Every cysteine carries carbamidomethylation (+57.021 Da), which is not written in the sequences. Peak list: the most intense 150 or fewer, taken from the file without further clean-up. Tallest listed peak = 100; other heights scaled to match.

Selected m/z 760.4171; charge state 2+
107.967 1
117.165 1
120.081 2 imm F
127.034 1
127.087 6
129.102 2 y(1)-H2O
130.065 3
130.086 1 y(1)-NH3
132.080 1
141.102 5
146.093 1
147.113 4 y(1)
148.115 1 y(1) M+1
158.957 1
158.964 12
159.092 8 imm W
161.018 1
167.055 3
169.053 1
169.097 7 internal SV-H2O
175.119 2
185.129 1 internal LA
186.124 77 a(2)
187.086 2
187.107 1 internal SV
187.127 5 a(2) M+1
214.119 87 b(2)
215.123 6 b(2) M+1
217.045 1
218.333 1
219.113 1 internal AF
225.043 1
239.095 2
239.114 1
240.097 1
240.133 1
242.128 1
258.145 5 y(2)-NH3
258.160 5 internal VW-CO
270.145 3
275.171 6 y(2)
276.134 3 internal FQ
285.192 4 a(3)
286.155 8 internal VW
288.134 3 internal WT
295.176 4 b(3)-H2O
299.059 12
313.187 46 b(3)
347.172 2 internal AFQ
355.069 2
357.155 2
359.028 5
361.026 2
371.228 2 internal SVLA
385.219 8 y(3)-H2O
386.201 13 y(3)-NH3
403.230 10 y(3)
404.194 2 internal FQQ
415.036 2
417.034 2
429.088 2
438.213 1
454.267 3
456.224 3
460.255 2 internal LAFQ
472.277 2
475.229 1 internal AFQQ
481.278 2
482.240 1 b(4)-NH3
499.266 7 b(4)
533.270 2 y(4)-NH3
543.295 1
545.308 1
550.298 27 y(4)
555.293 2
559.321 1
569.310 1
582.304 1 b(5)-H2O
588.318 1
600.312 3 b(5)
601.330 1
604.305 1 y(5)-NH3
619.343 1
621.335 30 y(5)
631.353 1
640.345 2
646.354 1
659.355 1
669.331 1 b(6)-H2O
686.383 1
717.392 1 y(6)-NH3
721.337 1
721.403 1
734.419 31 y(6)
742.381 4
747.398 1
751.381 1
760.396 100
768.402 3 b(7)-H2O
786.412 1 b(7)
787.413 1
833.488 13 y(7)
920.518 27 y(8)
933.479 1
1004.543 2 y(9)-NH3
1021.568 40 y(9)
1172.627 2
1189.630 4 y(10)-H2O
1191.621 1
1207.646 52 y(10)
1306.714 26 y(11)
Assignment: NVVWTSVLAFQQK
Probability: 0.99
Formula: C71H110N18O19 | Bonds covered: 11 of 12 | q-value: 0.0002 | Precursor neutral mass: 1518.820 Da

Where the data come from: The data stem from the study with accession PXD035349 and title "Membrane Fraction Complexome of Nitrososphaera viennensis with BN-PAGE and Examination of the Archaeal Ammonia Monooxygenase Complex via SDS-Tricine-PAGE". Derived from Nitrososphaera viennensis EN76. The sample: strain: EN76; material: membrane fraction; medium: freshwater medium with ammonium chloride and pyruvate; setting: continuous bioreactor culture; extract: n-dodecyl-beta-D-maltoside solubilised membrane proteins, gel bands. Enzymatic digestion was performed using trypsin. Instrument of acquisition: Q Exactive HF. The peak lists were processed by MaxQuant, which moves fragments of known charge to their 1+ m/z.